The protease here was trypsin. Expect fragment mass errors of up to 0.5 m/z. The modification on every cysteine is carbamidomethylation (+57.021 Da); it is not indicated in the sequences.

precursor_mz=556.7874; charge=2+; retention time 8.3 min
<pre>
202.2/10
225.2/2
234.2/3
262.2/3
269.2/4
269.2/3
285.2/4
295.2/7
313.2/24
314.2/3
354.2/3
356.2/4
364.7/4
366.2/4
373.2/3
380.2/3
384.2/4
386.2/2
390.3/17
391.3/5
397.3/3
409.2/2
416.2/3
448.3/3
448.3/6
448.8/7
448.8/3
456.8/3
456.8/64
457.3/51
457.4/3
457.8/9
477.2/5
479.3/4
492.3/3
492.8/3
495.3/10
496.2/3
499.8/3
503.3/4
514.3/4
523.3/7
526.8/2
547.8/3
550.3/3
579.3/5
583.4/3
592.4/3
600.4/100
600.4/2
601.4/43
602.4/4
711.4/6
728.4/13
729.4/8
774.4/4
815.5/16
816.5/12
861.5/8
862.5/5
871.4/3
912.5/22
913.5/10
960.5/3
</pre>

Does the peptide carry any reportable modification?
No.

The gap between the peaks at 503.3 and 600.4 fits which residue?
Taking the difference yields 97.1, in agreement with proline (P), residue mass 97.1.

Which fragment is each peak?
600.4 (y5), 456.8 (y8²⁺), 912.5 (y8), 390.3 (y3), 815.5 (y7), 728.4 (y6), 913.5 (y8 M+1), 495.3 (b5-H2O), 729.4 (y6 M+1), 711.4 (y6-NH3), 391.3 (y3 M+1), 503.3 (y4), 285.2 (y2-H2O), 592.4 (b6-H2O), 373.2 (y3-NH3), 583.4 (y5-NH3)

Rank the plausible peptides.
{"EAPSQPLSQR": 0.99}